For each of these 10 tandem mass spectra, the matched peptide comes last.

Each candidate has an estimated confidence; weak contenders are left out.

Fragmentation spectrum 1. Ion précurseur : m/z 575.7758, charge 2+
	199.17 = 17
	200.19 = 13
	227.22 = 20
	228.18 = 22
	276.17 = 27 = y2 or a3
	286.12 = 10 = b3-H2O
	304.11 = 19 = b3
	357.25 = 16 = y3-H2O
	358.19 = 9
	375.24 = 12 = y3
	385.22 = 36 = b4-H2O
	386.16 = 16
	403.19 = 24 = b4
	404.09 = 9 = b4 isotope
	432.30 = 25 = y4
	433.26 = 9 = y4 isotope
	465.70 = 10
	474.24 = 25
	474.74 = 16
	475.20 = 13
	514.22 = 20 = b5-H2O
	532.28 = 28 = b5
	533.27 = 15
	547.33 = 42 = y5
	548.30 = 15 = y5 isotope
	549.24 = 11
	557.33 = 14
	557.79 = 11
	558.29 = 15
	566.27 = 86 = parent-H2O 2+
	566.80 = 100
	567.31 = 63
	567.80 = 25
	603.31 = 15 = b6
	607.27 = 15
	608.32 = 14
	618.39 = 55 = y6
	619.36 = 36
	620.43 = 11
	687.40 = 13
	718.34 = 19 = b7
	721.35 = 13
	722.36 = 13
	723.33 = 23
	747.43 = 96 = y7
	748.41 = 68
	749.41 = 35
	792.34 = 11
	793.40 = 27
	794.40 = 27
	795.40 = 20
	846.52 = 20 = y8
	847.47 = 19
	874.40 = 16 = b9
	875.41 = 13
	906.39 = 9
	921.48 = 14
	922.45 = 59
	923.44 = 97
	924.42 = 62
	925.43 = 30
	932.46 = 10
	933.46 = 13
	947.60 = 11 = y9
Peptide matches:
1) SDTVEADGVTR selected as M+1, probability 90%

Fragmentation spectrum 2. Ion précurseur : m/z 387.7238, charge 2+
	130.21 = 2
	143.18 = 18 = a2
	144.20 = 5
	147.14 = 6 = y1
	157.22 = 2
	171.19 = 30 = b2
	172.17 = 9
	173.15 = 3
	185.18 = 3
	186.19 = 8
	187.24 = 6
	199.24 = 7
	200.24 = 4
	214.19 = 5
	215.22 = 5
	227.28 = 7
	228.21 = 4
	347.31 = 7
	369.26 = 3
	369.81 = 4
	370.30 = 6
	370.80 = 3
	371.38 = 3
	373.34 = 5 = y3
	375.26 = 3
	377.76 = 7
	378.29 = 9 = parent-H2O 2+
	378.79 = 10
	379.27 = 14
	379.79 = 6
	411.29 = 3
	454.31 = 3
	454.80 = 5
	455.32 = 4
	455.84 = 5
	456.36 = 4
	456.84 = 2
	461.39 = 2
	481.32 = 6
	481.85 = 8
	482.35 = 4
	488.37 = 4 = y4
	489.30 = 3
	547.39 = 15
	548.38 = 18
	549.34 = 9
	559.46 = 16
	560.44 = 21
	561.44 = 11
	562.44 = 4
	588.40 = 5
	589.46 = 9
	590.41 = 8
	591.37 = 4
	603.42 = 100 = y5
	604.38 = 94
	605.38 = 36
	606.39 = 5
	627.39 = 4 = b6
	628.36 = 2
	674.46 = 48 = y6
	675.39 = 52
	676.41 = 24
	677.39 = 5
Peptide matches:
1) VADDLIK selected as M+1, probability 95%

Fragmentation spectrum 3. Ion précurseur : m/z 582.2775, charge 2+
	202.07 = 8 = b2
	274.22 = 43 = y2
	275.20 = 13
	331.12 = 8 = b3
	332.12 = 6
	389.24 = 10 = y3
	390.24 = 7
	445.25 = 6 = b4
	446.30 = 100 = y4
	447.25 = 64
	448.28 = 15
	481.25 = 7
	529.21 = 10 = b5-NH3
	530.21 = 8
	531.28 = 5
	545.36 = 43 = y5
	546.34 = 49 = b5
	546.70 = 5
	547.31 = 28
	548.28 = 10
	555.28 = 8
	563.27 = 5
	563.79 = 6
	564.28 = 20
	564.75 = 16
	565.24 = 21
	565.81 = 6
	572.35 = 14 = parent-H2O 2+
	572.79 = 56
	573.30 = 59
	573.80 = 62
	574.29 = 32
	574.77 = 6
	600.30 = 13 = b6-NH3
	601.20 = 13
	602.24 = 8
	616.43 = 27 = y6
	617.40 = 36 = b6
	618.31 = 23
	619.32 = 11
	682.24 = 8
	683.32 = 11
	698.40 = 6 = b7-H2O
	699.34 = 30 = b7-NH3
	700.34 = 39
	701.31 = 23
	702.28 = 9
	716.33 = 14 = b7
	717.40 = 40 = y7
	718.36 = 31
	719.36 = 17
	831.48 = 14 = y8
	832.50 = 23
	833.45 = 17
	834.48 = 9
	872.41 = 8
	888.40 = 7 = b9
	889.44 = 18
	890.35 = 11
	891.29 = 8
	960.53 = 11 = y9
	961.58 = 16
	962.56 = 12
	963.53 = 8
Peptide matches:
1) SNENTAVGDVR selected as M+2, probability 95%

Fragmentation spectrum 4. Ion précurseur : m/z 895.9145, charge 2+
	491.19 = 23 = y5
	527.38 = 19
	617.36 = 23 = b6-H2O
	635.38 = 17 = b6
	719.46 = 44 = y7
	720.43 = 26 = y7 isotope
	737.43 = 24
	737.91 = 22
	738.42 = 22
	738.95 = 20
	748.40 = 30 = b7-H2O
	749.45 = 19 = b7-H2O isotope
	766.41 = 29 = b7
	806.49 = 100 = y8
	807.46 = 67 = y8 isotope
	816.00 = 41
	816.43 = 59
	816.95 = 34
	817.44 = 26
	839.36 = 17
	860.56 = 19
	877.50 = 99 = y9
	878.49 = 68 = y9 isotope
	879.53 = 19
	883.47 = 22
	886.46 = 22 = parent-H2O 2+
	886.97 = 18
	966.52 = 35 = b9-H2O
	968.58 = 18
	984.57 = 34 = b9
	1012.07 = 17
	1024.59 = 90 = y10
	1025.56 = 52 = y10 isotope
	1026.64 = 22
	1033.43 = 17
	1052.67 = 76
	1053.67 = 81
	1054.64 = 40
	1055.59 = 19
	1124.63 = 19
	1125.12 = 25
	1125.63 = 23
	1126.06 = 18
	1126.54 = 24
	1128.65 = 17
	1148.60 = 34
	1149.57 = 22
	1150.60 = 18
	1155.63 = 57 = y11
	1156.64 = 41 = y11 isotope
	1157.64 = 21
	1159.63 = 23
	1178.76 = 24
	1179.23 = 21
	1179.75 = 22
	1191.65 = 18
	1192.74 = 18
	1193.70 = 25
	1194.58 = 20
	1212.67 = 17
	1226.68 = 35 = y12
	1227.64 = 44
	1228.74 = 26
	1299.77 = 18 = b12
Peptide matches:
1) SLESFAMFASDLDAASK selected as M+1, probability 90%

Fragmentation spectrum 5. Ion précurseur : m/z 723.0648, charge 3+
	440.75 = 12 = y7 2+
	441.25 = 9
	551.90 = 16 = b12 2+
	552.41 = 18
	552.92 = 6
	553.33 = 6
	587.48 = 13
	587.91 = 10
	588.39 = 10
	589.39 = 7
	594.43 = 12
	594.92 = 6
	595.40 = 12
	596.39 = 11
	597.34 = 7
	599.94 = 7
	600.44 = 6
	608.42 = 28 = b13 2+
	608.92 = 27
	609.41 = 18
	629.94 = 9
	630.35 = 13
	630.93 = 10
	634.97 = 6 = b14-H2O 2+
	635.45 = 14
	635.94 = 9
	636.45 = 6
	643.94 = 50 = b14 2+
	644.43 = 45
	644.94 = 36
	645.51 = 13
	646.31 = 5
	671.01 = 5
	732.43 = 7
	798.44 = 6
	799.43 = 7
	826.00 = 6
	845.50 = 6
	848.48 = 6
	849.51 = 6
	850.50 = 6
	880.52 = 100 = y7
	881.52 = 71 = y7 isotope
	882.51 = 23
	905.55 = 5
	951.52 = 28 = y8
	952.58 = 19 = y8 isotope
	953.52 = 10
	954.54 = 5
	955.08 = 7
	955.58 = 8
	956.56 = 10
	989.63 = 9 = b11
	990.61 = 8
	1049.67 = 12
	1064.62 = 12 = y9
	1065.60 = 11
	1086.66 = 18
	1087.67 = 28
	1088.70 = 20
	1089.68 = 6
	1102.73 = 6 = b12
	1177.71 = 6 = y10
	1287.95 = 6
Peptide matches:
1) LGVAHGVANGILLAPVMEYNK selected as M+1, probability 85%

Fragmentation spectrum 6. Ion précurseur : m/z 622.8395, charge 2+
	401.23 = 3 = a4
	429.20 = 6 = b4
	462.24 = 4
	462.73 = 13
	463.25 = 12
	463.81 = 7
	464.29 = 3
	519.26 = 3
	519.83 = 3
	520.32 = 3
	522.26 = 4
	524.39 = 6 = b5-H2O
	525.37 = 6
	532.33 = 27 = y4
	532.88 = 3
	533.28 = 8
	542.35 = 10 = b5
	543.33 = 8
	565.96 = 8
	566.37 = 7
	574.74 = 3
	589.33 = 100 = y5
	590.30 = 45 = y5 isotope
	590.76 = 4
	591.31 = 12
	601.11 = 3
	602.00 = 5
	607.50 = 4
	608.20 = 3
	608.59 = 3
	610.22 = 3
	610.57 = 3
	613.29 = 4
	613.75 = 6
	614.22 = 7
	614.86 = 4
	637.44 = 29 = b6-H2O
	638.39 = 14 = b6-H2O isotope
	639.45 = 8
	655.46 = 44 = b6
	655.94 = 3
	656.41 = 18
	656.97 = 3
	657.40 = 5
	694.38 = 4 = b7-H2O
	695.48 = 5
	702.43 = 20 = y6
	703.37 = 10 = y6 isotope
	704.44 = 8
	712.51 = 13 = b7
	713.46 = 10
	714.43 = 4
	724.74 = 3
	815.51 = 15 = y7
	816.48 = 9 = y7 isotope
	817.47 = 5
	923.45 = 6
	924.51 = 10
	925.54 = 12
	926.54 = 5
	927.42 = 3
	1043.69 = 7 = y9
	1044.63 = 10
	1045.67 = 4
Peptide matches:
1) TVDILLGPEMR selected as M+1, probability 99%

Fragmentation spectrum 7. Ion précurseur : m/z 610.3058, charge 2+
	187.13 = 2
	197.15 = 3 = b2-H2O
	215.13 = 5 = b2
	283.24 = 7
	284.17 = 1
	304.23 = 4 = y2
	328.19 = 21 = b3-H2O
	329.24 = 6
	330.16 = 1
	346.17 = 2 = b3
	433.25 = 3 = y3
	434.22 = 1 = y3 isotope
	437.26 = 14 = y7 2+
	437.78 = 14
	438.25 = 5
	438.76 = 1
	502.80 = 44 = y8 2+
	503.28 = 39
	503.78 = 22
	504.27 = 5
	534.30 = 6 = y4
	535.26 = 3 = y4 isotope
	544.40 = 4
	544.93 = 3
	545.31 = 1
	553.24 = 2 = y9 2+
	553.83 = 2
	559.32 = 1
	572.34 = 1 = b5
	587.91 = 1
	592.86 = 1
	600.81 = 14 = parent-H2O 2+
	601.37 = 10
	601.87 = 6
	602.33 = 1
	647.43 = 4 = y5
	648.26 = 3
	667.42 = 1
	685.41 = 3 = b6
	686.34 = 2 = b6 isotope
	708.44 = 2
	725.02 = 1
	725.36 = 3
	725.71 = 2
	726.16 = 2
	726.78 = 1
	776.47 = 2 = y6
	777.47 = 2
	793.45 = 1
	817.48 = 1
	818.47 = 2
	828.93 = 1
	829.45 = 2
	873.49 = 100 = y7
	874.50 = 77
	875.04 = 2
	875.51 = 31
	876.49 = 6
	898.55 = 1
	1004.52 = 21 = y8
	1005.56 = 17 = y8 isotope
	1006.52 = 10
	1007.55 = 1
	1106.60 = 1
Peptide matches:
1) LTMPELTEER selected as M+1, probability 99%

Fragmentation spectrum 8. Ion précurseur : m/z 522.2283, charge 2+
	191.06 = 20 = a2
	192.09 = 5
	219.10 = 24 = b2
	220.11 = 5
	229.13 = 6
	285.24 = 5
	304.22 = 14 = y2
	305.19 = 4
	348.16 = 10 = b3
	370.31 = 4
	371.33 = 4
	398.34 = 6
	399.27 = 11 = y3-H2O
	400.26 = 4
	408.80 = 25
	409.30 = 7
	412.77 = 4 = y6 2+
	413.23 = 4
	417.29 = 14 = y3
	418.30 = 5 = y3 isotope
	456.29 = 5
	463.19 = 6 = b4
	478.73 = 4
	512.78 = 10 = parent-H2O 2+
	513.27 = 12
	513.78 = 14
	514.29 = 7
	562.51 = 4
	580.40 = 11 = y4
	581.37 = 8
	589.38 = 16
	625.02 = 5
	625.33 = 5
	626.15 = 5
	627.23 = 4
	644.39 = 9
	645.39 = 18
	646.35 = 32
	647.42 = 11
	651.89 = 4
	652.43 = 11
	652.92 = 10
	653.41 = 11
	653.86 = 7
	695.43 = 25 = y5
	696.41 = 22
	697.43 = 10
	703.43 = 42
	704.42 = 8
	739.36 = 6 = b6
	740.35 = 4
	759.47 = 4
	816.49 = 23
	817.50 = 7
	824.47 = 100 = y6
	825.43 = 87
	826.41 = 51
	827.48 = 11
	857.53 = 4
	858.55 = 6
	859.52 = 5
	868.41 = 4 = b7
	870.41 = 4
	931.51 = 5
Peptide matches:
1) SMEDYLER selected as M+1, probability 99%

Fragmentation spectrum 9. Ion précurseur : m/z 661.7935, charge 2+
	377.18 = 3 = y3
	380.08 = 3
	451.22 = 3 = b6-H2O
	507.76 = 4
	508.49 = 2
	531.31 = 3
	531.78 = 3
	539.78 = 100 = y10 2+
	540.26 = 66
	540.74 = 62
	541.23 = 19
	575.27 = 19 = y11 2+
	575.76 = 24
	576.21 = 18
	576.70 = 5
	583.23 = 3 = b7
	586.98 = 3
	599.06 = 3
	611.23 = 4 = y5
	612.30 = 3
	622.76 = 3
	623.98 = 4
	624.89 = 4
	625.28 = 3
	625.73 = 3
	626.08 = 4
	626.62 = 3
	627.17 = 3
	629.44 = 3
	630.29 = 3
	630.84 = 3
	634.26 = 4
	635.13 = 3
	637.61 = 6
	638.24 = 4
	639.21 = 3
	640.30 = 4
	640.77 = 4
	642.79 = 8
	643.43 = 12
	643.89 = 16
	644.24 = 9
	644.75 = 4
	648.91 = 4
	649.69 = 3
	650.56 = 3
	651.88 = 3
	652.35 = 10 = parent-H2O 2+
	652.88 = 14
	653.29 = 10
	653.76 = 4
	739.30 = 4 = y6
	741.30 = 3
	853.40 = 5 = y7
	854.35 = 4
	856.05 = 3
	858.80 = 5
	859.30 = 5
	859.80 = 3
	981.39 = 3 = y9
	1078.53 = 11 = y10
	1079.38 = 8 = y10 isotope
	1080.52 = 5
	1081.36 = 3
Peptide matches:
1) ATAPGANQSM(+15.99)SDR selected as M+1, probability 99%

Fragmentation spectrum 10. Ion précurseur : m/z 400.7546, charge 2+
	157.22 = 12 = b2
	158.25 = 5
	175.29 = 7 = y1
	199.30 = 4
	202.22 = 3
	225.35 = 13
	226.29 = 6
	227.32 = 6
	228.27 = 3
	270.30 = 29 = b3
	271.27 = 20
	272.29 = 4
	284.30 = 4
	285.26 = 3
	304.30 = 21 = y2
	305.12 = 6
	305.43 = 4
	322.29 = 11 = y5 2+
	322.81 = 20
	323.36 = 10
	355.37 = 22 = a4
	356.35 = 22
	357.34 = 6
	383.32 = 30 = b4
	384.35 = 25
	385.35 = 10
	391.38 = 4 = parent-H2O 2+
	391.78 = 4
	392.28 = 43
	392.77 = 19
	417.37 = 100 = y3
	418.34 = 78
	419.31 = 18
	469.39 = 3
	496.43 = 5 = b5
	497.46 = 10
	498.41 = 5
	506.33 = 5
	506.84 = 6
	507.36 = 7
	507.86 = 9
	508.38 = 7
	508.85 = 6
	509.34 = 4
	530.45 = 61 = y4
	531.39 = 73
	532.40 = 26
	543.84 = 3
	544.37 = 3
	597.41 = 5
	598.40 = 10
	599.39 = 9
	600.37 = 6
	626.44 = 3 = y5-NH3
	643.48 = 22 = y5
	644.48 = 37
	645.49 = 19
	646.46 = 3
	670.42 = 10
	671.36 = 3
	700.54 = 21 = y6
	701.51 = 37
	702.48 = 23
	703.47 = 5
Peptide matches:
1) VGLILER selected as M+1, probability 99%

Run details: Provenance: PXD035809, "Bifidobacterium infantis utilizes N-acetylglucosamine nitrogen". Species listed for the study: Bifidobacterium longum subsp. infantis and Bifidobacterium longum subsp. infantis ATCC 15697 = JCM 1222 = DSM 20088. The study tests whether Bifidobacterium longum subsp. infantis can use the nitrogen in N-acetylglucosamine (NAG), an amino sugar residue of human milk oligosaccharides, as a nitrogen source. The type strain was grown in modified MRS with complex nitrogen, L-cysteine only, or L-cysteine plus NAG, in triplicate. Some cultures carried 15N-labeled NAG or 15N-labeled L-cysteine so that incorporation into the proteome could be tracked and compared. Sample details: strain: ATCC 15697 (UMA 272); material: cells; medium: modified MRS with L-cysteine 0.03% and N-acetylglucosamine 2%; treatment: 15N-labeled N-acetylglucosamine; time: mid-exponential phase. Enzymatic digestion was performed using trypsin. The experiment used Orbitrap Fusion as its mass spectrometer. Fragment m/z values are accurate only to about 0.5.